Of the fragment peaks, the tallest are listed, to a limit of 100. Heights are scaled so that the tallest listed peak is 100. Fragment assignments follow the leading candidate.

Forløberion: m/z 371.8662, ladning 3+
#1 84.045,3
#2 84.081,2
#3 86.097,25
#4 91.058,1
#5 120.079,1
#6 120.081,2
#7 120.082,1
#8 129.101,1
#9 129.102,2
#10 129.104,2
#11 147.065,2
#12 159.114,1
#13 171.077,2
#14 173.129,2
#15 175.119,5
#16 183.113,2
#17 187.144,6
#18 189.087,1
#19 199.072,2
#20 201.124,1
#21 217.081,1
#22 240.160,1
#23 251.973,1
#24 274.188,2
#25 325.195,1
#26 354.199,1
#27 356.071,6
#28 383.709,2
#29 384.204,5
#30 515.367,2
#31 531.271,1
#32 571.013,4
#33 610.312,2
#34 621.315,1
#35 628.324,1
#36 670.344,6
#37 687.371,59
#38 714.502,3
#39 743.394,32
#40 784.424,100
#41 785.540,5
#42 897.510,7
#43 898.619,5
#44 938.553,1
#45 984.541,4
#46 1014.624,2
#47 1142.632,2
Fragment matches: {"84.045": "immonium E-H2O", "86.097": "immonium L/I", "173.129": "internal-SL-CO", "175.119": "y1", "183.113": "internal-SL-H2O", "189.087": "a2", "199.072": "b2-H2O", "201.124": "internal-SL", "217.081": "b2", "384.204": "y6-NH3 2+", "610.312": "internal-PPQMR", "670.344": "y5-NH3", "687.371": "y5", "784.424": "y6", "897.510": "y7", "984.541": "y8"}
Putative peptide: ESLPPQMRR
Conf.: 99%
Modified residues: none; Elemental formula: C46H80N16O14S; Theoretical neutral mass: 1112.5761 Da; Mass error: +0.6 ppm; Intensity explained: 70%; Backbone bonds with an ion: 5 of 8; Species: Homo sapiens; Measured neutral mass: 1112.577 Da; Residues the ladder does not order: P5-R8

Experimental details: Organism of origin: Homo sapiens. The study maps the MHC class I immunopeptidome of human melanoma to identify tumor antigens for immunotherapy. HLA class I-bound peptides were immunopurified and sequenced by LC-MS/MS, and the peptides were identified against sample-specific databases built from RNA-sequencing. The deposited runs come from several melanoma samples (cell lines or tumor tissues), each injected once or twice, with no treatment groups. Experimental condition: extract: MHC class I immunoprecipitated peptides. No digest: the peptides were measured without adding a protease. Mass spectrometer: orbitrap.